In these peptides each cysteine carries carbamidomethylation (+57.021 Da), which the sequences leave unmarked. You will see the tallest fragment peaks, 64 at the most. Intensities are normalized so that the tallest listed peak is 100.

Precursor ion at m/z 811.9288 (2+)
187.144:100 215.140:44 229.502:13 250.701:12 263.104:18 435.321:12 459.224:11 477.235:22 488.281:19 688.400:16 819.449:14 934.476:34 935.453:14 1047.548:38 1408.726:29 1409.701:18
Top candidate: TIFDVLDMSINNIK - confident, 99%
Modifications: none
Calculated monoisotopic mass: 1621.8385 Da
Bonds covered: 7 of 13
Neutral mass: 1621.843 Da
Residues the ladder does not order: T1-I2, F3-D4, S9-I10, N11-K14
Annotation: 187.144 = a2 | 215.140 = b2 | 1047.548 = y9 | 934.476 = y8 | 1408.726 = y12 | 477.235 = b4 | 488.281 = y4 | 263.104 = internal-FD | 688.400 = y6 | 819.449 = y7 | 935.453 = b8 | 459.224 = b4-18

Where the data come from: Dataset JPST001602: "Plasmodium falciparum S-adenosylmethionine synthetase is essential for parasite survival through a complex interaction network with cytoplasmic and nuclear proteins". Proteins were cut into peptides with trypsin. Fragmentation type: HCD.